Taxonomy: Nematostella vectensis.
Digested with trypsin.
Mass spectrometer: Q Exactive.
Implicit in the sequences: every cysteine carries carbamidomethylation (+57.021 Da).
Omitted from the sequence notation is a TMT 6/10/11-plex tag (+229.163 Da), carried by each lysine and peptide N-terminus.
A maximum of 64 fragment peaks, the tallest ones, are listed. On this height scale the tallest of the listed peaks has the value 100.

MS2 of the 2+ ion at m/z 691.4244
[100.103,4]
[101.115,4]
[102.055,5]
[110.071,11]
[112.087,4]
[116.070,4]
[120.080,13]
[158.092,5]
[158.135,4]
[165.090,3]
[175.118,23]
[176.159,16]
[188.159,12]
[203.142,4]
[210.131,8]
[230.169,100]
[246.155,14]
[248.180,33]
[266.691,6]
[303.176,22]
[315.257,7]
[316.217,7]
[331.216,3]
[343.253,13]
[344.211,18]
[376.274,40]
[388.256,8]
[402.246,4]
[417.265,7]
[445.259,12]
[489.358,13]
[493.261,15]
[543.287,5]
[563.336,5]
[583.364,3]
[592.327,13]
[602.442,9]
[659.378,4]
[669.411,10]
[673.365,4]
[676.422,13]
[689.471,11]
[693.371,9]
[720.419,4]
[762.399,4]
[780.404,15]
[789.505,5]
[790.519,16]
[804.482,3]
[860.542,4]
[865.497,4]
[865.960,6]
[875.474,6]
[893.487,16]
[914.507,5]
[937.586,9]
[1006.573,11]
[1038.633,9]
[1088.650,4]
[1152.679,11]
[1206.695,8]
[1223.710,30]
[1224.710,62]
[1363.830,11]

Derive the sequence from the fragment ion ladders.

Neutral mass 1380.834 Da (precursor m/z 691.4244, 2+).

y series read C-terminus first; origin at water plus a proton (19.018):
y1 376.274: +357.256 = K(+229.16)
y2 489.358: +113.084 = L/I
y3 602.442: +113.084 = L/I
y4 689.471: +87.029 = S
y5 790.519: +101.048 = T
y6 937.586: +147.067 = F
y7 1038.633: +101.047 = T
The whole peptide (MH+) lies 343.21 above the last y ion, matching N with the terminal +229.16

b ladder as read from the N-terminus, with a proton (1.007) as the base:
b1 344.211: +343.204 = N with the terminal +229.16
b2 445.259: +101.048 = T
b3 592.327: +147.068 = F
b4 693.371: +101.044 = T
b5 780.404: +87.033 = S
b6 893.487: +113.083 = L/I
b7 1006.573: +113.086 = L/I
MH+ minus water minus the last b ion: 357.26 = K(+229.16)

The peptide in the match is NTFTSLLK, at 1380.838 Da by calculation. The steps do not tell L from I, so the letters chosen there are not shown by the ladders.

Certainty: 99%
Peak labels:
120.080  F immonium
230.169  tag ion
316.217  a1
344.211  b1
376.274  y1
417.265  a2
445.259  b2
489.358  y2
592.327  b3
602.442  y3
689.471  y4
693.371  b4
762.399  b5-H2O
780.404  b5
790.519  y5
865.497  a6
875.474  b6-H2O
893.487  b6
937.586  y6
1006.573  b7
1038.633  y7